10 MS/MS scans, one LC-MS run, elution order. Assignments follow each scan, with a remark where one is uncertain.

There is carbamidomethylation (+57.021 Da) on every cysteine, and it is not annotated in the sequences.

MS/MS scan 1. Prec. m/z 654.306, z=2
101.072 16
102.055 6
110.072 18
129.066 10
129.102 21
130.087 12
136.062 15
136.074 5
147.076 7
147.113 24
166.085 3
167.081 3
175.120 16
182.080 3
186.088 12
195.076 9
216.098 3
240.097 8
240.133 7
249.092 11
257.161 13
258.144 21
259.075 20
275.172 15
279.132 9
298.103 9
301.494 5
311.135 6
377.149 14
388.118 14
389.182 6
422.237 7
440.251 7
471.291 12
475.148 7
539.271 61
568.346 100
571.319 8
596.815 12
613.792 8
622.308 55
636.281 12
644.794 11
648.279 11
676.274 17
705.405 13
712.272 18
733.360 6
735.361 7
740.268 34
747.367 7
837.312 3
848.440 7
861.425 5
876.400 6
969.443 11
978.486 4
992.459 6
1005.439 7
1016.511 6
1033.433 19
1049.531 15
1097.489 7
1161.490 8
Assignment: [Gln->pyro-Glu]-QM[Oxidation]ESQHPPVQK
Certainty: firm, 99%
Calculated mass: 1306.5976 Da
Explained intensity: 59%
Protein's organism: Gallus gallus
Fragment annotation: y1 +K = 147.113; y2 +Q = 275.172; y4 +PV = 471.291; y5 +P = 568.346; y6 +H = 705.405; y9 +ESQ = 1049.531; b2 +[Gln->pyro-Glu]-QM[Oxidation] = 259.075; b3 +E = 388.118; b4 +S = 475.148; b6 +QH = 740.268; b7 +P = 837.312; b9 +PV = 1033.433; b10 +Q = 1161.490; y1-H2O = 129.102; y1-NH3 = 130.087; y2-H2O = 257.161; y2-NH3 = 258.144; b2-CH4SO = 195.076; b6-CH4SO = 676.274; b9-CH4SO = 969.443; a6 = 712.272; precursor-CH4SO++ = 622.308; internal PPVQ = 422.237; imm(Q) = 101.072; imm(E) = 102.055; imm(H) = 110.072

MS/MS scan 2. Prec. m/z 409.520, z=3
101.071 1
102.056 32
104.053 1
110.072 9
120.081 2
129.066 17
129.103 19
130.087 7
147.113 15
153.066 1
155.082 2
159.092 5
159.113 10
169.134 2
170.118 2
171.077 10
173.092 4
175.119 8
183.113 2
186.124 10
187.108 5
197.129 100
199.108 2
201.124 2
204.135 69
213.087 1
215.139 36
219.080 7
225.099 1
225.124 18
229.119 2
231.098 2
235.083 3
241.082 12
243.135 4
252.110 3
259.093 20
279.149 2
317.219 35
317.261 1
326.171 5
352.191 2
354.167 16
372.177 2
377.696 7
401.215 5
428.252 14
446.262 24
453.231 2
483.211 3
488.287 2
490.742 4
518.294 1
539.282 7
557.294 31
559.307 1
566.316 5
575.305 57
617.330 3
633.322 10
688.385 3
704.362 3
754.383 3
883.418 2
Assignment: DMPEHEEIAR
Certainty: good, 90%
Calculated mass: 1225.5397 Da
Explained intensity: 11%
Fragment annotation: y1 +R = 175.119; y4 +EIA = 488.287; y5 +E = 617.330; y6 +H = 754.383; y6++ = 377.696; y7 +E = 883.418; y8++ +P = 490.742; a2 = 219.080; imm(E) = 102.056; imm(M) = 104.053; imm(H) = 110.072

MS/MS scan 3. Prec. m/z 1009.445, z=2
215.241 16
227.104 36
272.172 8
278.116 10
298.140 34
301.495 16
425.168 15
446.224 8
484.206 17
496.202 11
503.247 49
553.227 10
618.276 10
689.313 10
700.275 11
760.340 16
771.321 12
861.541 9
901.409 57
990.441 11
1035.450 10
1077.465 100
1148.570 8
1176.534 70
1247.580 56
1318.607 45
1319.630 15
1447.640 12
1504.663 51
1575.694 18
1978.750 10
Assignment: ESPEAGEAAVSTEAADGPSDK
Certainty: firm, 99%
Calculated mass: 2016.8760 Da
Explained intensity: 87%
Protein's organism: Gallus gallus
Fragment annotation: y4 = 446.224; y5 +G = 503.247; y6 +D = 618.276; y7 +A = 689.313; y8 +A = 760.340; y10 +TE = 990.441; y11 +S = 1077.465; y12 +V = 1176.534; y13 +A = 1247.580; y14 +A = 1318.607; y15 +E = 1447.640; y16 +G = 1504.663; y17 +A = 1575.694; y19++ +PE = 901.409; b7 = 700.275; b8 +A = 771.321; b4-H2O = 425.168; b5-H2O = 496.202; b6-H2O = 553.227; internal PE = 227.104; internal PEA = 298.140; internal PEAGE = 484.206

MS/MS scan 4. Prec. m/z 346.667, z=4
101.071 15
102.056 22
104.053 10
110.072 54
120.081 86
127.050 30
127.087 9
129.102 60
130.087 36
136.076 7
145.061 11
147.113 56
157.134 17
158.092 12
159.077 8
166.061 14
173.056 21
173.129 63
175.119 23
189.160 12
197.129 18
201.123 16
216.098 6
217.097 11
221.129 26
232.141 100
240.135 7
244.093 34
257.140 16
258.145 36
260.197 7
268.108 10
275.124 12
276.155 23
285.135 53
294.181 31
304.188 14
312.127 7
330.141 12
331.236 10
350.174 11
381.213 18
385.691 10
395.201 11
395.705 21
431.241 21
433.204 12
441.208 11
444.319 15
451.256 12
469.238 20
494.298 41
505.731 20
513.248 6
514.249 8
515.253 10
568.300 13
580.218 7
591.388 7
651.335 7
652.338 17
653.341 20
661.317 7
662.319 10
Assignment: GDALQEAMHHFK
Certainty: firm, 99%
Calculated mass: 1382.6401 Da
Explained intensity: 39%
Fragment annotation: y1 +K = 147.113; y2 +F = 294.181; y3 +H = 431.241; y4 +H = 568.300; y5++ +M = 350.174; y6++ +A = 385.691; b2 +GD = 173.056; b3 +A = 244.093; y1-H2O = 129.102; y1-NH3 = 130.087; y7-H2O++ = 441.208; y8-NH3++ = 505.731; a2 = 145.061; a3 = 216.098; imm(Q) = 101.071; imm(E) = 102.056; imm(M) = 104.053; imm(H) = 110.072; imm(F) = 120.081

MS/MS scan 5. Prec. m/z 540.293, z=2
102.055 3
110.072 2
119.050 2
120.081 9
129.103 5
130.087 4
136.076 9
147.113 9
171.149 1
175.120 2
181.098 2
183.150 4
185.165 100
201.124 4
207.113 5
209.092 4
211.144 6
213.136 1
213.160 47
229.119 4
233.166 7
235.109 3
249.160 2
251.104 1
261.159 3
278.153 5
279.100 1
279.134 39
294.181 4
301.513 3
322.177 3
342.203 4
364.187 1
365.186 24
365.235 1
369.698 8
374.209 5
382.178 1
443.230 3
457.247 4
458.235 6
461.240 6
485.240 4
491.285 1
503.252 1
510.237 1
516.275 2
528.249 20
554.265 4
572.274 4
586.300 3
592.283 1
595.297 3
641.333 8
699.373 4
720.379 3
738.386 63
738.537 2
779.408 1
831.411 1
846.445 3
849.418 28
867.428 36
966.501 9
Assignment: LVEPLYSMK
Certainty: firm, 99%
Calculated mass: 1078.5733 Da
Explained intensity: 75%
Protein's organism: Gallus gallus
Fragment annotation: y1 +K = 147.113; y2 +M = 278.153; y3 +S = 365.186; y4 +Y = 528.249; y5 +L = 641.333; y6 +P = 738.386; y6++ = 369.698; y7 +E = 867.428; y8 +V = 966.501; b2 +LV = 213.160; b3 +E = 342.203; y1-H2O = 129.103; y1-NH3 = 130.087; y4-H2O = 510.237; y6-H2O = 720.379; y7-H2O = 849.418; a2 = 185.165; internal PL-CO = 183.150; internal VE-CO = 201.124; internal PL = 211.144; internal VE = 229.119; internal YS = 251.104; internal LYS = 364.187; internal PLY = 374.209; internal PLYS = 461.240; internal EPLY = 503.252; internal PLYSM = 592.283; imm(E) = 102.055; imm(Y) = 136.076

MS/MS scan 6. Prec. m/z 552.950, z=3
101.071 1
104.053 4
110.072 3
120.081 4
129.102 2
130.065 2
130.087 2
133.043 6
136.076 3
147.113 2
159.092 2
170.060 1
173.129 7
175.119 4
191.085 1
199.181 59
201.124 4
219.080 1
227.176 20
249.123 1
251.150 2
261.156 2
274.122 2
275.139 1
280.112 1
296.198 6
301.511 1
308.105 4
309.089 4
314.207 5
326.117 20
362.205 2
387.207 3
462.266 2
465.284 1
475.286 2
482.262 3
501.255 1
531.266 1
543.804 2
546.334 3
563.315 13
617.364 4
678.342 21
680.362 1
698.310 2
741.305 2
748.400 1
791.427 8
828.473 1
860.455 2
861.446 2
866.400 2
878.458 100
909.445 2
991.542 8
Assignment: HLTLSQNDMAALTGGK
Certainty: good, 90%
Calculated mass: 1655.8301 Da
Explained intensity: 8%
Protein's organism: Gallus gallus
Fragment annotation: y1 +K = 147.113; y3 +GG = 261.156; y4 +T = 362.205; y5 +L = 475.286; y7 +AA = 617.364; y8 +M = 748.400; b2 +HL = 251.150; b4 +TL = 465.284; b8 = 909.445; y1-H2O = 129.102; y1-NH3 = 130.087; imm(Q) = 101.071; imm(M) = 104.053; imm(H) = 110.072

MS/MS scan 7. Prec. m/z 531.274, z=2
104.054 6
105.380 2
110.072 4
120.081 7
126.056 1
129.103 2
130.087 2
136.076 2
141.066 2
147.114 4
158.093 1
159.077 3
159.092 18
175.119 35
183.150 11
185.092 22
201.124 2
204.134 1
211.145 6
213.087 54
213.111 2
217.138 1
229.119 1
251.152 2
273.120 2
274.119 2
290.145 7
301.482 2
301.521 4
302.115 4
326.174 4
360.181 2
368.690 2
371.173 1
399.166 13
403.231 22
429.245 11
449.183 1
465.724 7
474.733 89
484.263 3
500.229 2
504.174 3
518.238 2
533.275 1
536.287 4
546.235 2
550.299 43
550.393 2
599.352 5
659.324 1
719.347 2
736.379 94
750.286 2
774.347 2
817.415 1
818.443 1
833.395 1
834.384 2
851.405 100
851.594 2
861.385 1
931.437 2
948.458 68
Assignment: IPDWFLDR
Certainty: firm, 99%
Calculated mass: 1060.5342 Da
Explained intensity: 89%
Protein's organism: Rattus norvegicus
Fragment annotation: y1 +R = 175.119; y2 +D = 290.145; y3 +L = 403.231; y4 +F = 550.299; y5 +W = 736.379; y5++ = 368.690; y6 +D = 851.405; y7 +P = 948.458; y7++ = 474.733; b2 +IP = 211.145; b3 +D = 326.174; b5 +WF = 659.324; y1-NH3 = 158.093; y2-NH3 = 273.120; y4-NH3 = 533.275; y5-NH3 = 719.347; y5-NH3++ = 360.181; y6-H2O = 833.395; y6-NH3 = 834.384; y7-NH3 = 931.437; y7-H2O++ = 465.724; a2 = 183.150; internal PD-CO = 185.092; internal LD-CO = 201.124; internal PD = 213.087; internal LD = 229.119; internal DW-CO = 274.119; internal DW = 302.115; internal PDW = 399.166; internal DWF = 449.183; internal PDWF = 546.235; internal PDWFLD = 774.347; imm(F) = 120.081; imm(W) = 159.092

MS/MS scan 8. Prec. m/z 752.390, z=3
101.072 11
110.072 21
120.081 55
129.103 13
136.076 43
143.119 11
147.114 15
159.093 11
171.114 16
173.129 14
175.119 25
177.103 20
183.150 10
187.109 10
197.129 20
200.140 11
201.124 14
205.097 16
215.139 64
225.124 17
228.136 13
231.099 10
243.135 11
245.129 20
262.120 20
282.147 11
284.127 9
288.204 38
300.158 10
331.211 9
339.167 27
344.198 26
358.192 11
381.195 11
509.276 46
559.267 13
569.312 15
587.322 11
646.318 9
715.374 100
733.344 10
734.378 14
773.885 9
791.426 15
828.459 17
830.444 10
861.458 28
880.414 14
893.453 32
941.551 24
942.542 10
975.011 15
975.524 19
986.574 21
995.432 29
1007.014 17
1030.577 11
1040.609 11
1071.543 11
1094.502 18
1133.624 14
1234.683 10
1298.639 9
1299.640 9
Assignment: ELGGLGM[Oxidation]LSM[Oxidation]GHVLIPQSDLR
Certainty: tentative, 55%
Close rivals: EIGGLGM[Oxidation]LSM[Oxidation]GHVLIPQSDLR (tentative, 40%)
These differ only by I and L, which have the same mass.
Fragment annotation under the best match: y1 +R = 175.119; y2 +L = 288.204; y6 = 715.374; y6++ = 358.192; y7 +I = 828.459; y8 +L = 941.551; y9 +V = 1040.609; y11 +GH = 1234.683; y14++ +LSM[Oxidation] = 791.426; y16++ +GM[Oxidation] = 893.453; y19++ +GGL = 1007.014; b2 +EL = 243.135; b3 +G = 300.158; y16-CH4SO++ = 861.458; b2-H2O = 225.124; b3-H2O = 282.147; b4-H2O = 339.167; b6-H2O = 509.276; a2 = 215.139; internal LG-CO = 143.119; internal LG = 171.114; internal LS-CO = 173.129; internal LS = 201.124; internal LGG = 228.136; imm(Q) = 101.072; imm(H) = 110.072

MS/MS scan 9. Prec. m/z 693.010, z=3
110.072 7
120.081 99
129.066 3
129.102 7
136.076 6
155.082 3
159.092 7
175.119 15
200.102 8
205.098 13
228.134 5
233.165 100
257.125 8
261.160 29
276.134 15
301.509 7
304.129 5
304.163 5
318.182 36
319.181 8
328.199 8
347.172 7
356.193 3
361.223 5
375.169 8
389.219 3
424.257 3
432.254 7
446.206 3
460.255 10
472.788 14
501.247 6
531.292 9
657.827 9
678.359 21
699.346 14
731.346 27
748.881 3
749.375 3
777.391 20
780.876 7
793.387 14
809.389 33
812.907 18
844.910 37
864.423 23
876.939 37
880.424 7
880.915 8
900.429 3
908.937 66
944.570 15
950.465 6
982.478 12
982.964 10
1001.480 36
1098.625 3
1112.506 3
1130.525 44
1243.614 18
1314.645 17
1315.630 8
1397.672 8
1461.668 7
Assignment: unknown

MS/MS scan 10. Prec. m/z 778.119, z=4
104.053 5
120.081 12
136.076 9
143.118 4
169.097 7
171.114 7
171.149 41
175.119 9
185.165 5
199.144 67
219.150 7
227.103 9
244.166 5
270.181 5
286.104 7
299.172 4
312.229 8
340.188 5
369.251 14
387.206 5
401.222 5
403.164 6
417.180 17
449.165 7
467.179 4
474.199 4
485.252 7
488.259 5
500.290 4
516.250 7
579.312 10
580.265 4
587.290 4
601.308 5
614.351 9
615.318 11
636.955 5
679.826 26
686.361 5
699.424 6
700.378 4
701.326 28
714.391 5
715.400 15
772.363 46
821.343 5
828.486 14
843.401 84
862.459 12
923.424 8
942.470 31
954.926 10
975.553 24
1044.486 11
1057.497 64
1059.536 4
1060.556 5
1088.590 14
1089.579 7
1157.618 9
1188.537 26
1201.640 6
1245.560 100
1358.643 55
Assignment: IRPNYFAPELPAVAEFSTSETM[Oxidation]GHSADR
Certainty: tentative, 60%
Fragment annotation: y1 +R = 175.119; y15++ = 821.343; y18++ +PAV = 954.926; y18+++ = 636.955; b7 = 862.459; b10 +PEL = 1201.640; b6-H2O++ = 387.206; imm(M) = 104.053; imm(F) = 120.081; imm(Y) = 136.076
Probably mixed in: VVIGMDVAASEFYR (2+), giving b2 = 199.144; b3 = 312.229; b4 = 369.251; y3 = 485.252; b5 = 500.290; b6 = 615.318; y5 = 701.326; b7 = 714.391; y6 = 772.363; y7 = 843.401; y8 = 942.470; y9 = 1057.497; y10 = 1188.537; y11 = 1245.560; y12 = 1358.643

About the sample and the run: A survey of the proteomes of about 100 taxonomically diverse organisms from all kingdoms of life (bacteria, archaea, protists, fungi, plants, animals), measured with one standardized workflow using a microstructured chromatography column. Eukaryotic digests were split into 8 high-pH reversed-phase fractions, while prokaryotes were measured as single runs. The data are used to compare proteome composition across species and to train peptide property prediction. Proteins were cut into peptides with trypsin. How were the spectra acquired? On Q Exactive, using HCD.